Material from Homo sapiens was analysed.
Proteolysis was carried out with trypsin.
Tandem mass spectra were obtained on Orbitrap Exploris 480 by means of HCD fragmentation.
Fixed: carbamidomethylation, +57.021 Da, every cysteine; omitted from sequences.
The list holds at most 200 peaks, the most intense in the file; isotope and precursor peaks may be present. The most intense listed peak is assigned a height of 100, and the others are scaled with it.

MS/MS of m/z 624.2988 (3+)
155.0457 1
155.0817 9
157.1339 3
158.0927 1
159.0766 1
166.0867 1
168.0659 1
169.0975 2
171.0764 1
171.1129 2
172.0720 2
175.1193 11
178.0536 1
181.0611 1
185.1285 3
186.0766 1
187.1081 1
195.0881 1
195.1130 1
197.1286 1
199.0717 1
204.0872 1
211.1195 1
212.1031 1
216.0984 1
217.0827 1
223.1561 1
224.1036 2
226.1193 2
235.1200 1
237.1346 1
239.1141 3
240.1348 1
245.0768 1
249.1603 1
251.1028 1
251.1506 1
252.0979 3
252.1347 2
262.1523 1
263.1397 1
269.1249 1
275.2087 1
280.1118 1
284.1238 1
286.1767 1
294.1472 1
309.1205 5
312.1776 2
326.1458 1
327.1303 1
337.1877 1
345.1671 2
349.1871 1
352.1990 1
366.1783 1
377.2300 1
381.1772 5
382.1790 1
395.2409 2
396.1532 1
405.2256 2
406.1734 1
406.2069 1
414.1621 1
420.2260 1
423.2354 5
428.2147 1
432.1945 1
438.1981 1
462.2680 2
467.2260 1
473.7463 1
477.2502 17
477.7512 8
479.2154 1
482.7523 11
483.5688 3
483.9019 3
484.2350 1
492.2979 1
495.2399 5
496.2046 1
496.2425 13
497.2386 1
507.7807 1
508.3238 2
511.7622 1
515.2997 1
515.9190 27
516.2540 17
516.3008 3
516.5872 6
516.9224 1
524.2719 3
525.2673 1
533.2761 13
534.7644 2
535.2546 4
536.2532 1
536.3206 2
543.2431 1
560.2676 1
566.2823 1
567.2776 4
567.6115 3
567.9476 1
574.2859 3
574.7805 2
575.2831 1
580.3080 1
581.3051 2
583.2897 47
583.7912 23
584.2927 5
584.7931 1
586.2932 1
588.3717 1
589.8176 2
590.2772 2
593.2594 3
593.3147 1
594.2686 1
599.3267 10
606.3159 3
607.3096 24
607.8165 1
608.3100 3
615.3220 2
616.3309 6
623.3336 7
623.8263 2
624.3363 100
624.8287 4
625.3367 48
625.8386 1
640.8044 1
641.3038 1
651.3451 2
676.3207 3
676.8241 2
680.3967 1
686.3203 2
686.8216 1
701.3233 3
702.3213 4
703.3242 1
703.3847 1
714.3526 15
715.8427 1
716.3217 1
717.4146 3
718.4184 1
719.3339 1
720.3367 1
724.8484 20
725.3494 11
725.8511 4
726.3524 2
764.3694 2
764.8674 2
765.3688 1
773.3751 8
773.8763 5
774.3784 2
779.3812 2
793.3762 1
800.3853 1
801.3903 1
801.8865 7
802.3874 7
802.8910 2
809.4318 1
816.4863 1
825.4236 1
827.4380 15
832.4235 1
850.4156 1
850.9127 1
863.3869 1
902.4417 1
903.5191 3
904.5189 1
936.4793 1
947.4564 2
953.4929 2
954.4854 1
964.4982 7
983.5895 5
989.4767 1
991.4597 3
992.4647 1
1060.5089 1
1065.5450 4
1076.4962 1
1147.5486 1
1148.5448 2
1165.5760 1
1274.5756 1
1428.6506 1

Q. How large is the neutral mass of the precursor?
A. 1869.875 Da, which is the difference m/z − 1.00728 multiplied by 3.

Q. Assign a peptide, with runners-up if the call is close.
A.
1) GNPGPPADPDGGPRPQADR, 0.99

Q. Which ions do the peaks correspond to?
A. 155.05: b2-17 | 158.09: y1-17 | 172.07: b2 | 175.12: y1 | 212.10: int(GGP) | 252.10: b3-17 | 252.13: int(PGP) | 269.12: b3 | 284.12: int(PAD) | 309.12: b4-17 | 326.15: b4 | 327.13: int(PDGG) | 349.19: int(PGPP) | 366.18: int(NPGP) | 381.18: int(PPAD) | 382.18: int(PPAD) 13C | 406.17: b5-17 | 420.23: y7(2+) | 477.25: y9(2+) | 477.75: y9(2+) 13C | 496.20: int(PADPD) | 534.76: y10(2+) | 535.25: int(PGPPAD) | 536.25: int(PGPPAD) 13C | 567.28: y17(3+) | 567.61: y17(3+) 13C | 567.95: y17(3+) 13C2 | 574.29: y11-18(2+) | 574.78: y11-17(2+) | 575.28: y11-17(2+) 13C | 583.29: y11(2+) | 583.79: y11(2+) 13C | 584.29: y11(2+) 13C2 | 584.79: y11(2+) 13C3 | 586.29: y5 | 593.26: int(PPADPD) | 640.80: y12(2+) | 641.30: y12(2+) 13C | 676.32: y13(2+) | 676.82: y13(2+) 13C | 715.84: y14-18(2+) | 724.85: y14(2+) | 725.35: y14(2+) 13C | 725.85: y14(2+) 13C2 | 726.35: y14(2+) 13C3 | 764.37: y15-18(2+) | 764.87: y15-18(2+) 13C | 765.37: y15-18(2+) 13C2 | 773.38: y15(2+) | 773.88: y15(2+) 13C | 774.38: y15(2+) 13C2 | 793.38: y16-17(2+) | 801.89: y16(2+) | 802.39: y16(2+) 13C | 802.89: y16(2+) 13C2 | 850.42: y17(2+) | 850.91: y17(2+) 13C | 953.49: y9 | 1148.54: y11-17 | 1165.58: y11